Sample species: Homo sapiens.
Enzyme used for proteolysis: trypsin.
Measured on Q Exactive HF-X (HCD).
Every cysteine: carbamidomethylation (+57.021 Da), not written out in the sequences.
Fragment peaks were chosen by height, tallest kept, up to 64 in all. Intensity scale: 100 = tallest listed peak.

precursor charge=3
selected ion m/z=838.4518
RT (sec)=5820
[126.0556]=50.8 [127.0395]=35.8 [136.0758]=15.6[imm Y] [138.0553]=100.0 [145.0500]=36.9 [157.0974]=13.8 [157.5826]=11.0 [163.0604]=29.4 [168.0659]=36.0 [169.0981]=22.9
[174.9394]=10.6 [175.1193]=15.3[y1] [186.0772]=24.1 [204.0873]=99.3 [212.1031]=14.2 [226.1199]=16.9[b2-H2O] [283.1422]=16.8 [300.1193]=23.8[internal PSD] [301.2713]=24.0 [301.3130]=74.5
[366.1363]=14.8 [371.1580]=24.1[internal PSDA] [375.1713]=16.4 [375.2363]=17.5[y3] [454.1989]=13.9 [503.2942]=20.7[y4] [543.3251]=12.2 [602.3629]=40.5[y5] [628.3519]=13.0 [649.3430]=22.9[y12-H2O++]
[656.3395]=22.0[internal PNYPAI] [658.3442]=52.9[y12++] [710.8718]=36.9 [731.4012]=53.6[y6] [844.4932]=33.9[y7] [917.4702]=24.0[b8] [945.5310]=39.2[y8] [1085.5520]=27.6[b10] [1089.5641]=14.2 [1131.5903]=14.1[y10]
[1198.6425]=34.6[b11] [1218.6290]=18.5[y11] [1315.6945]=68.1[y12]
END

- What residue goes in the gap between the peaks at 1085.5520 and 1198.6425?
  A difference of 113.0905 is observed; it matches leucine or isoleucine (L/I), residue mass 113.0841.

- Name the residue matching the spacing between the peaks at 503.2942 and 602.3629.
  The peaks are 99.0687 apart, matching valine (V) with residue mass 99.0684.

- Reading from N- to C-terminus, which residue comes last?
  Arginine (R)

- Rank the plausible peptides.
    DKVSLPNYPAIPSDATLEVQSLR, probability 99%

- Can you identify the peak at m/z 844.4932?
  mz=844.4932; ion=y7; description=the last 7 residues (LEVQSLR), charge 1+

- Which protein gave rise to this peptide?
  Aggrecan core protein (ACAN, P16112), residues 102 to 124.